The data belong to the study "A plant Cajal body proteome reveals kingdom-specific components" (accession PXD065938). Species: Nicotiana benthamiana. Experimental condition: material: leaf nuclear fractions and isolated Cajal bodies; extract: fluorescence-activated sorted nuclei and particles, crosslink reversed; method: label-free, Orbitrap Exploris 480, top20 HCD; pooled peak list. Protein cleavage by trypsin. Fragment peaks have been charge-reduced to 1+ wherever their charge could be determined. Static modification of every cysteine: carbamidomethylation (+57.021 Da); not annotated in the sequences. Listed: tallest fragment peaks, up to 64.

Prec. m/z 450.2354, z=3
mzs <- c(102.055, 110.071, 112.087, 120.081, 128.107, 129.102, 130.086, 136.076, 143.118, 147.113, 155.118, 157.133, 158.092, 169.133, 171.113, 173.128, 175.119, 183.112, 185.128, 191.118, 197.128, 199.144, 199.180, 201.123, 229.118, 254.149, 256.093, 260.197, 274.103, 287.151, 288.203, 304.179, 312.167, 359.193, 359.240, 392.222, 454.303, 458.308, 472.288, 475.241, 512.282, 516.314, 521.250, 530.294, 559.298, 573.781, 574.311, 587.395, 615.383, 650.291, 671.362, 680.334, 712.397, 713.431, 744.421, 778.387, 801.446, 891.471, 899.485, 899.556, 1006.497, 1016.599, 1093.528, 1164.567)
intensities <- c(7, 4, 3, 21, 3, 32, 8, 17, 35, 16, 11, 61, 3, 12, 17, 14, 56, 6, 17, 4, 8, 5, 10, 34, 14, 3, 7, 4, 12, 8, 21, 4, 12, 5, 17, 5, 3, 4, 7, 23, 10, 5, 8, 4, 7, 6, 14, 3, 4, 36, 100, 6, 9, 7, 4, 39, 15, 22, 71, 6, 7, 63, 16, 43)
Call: AIASDIKECVSR (very strong, 99%)
Intensity explained: 33%
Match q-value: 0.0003
Observed mass: 1347.684 Da
Fragment annotation: 102.055 = immonium E, 112.087 = immonium R-NH3, 157.133 = a2, 158.092 = y1-NH3, 175.119 = y1, 185.128 = b2, 256.093 = internal ASD-H2O, 274.103 = internal ASD, 521.250 = y4, 573.781 = y10-H2O^2+, 650.291 = y5, 778.387 = y6, 891.471 = y7, 1006.497 = y8, 1093.528 = y9, 1164.567 = y10